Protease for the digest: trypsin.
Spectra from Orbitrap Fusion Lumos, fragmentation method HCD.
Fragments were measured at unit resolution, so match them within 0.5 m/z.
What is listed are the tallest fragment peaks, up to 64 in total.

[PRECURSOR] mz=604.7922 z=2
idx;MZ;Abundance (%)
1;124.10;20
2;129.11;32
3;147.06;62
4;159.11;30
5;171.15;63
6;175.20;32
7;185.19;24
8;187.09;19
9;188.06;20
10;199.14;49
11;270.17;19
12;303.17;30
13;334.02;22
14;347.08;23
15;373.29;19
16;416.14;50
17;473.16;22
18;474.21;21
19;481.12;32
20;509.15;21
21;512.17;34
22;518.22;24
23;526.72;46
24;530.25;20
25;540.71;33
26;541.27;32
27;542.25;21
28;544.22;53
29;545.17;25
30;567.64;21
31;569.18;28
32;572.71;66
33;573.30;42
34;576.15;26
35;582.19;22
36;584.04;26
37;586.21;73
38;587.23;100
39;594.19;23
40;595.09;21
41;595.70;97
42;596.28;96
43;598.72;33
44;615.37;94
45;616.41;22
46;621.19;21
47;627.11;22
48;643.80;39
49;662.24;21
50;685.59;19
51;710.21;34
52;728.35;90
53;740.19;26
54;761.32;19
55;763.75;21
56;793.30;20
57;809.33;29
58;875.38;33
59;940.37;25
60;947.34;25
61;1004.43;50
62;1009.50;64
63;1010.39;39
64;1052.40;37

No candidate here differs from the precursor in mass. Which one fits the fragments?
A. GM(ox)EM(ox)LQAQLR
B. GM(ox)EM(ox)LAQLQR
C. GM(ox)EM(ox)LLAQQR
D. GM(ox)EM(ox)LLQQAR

B fits best. The number of matched b and y ions is 11 for A, 13 for B, 10 for C and 9 for D.

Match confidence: almost certain, 99%
Explained peaks:
m/z 175.20: y1
m/z 303.17: y2
m/z 416.14: y3
m/z 544.22: y4
m/z 615.37: y5
m/z 728.35: y6
m/z 875.38: y7
m/z 1004.43: y8
m/z 334.02: b3
m/z 481.12: b4
m/z 594.19: b5
m/z 793.30: b7
m/z 187.09: b2-18
m/z 576.15: b5-18 or y9^2
m/z 595.70: p-18^2
m/z 545.17: y4 iso1
m/z 616.41: y5 iso1